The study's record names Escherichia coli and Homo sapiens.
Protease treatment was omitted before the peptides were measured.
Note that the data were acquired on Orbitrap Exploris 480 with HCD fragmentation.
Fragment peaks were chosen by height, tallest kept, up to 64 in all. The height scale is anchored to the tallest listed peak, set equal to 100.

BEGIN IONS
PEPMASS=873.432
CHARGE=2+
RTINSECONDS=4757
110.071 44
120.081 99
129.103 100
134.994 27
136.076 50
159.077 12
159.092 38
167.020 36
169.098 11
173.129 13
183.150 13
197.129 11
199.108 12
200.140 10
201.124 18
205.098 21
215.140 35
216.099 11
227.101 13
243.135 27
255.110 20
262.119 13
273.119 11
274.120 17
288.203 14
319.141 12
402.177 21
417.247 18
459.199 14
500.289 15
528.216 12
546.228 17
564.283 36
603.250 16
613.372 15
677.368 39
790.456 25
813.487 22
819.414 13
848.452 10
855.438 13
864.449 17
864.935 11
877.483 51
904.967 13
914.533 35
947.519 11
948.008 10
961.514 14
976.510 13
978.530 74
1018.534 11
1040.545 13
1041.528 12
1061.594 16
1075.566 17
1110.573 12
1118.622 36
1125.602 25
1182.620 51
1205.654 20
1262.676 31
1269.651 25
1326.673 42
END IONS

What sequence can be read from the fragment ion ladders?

The neutral mass is 1744.849 Da for the 2+ precursor at m/z 873.432.

Reading from the C-terminal end, the y series starts at water plus a proton (19.018):
y2 288.203: +269.185 = a gap consistent with L/I + R
y3 417.247: +129.044 = E
y4 564.283: +147.036 = M(+15.99)
y5 677.368: +113.085 = L/I
y6 790.456: +113.088 = L/I
y7 877.483: +87.027 = S
y8 978.530: +101.047 = T
y9 1125.602: +147.072 = F
y10 1182.620: +57.018 = G
y11 1269.651: +87.031 = S
y12 1326.673: +57.022 = G
What is left from the last y ion to MH+: 419.18 = a gap that this step does not resolve

In the b series, reading runs from the N-terminus and begins at a proton (1.007):
b2 205.098: +204.091 = a gap consistent with F + G
b3 262.119: +57.021 = G
b4 319.141: +57.022 = G

Joining the ladders at b 319.141 and y 1326.673: 101.05 = T

Result: [gap 204.091]GGTGSGFTSLLM(ox)E[gap 269.185], incomplete where a mass is shown. Mass does not tell L from I, so L stands for either.

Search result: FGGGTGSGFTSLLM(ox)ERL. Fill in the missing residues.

FG accounts for the 204.091 gap (calc. 204.090).
RL accounts for the 269.185 gap (calc. 269.185).
Total: 1744.845 Da calculated, 1744.849 Da from the precursor.

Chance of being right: 0.99
Fragment matches:
| m/z | ion |
|---|---|
| 120.081 | imm(F) |
| 978.530 | y8 |
| 877.483 | y7 |
| 1182.620 | y10 |
| 1326.673 | y12 |
| 677.368 | y5 |
| 564.283 | y4 |
| 1118.622 | y10-CH4SO |
| 914.533 | y8-CH4SO |
| 1262.676 | y12-CH4SO |
| 790.456 | y6 |
| 1125.602 | y9 |
| 1269.651 | y11 |
| 813.487 | y7-CH4SO |
| 402.177 | b5-H2O |
| 205.098 | b2 |
| 1205.654 | y11-CH4SO |
| 201.124 | int(SL) |
| 417.247 | y3 |
| 546.228 | b7-H2O |
| 1061.594 | y9-CH4SO |
| 603.250 | b8-H2O |
| 613.372 | y5-CH4SO |
| 459.199 | b6-H2O |
| 288.203 | y2 |
| 961.514 | y8-NH3 |
| 262.119 | b3 |
| 173.129 | int(SL-CO) |
| 159.077 | int(GT) |
| 319.141 | b4 |
| 273.119 | int(GGGT) |
| 216.099 | int(GGT) |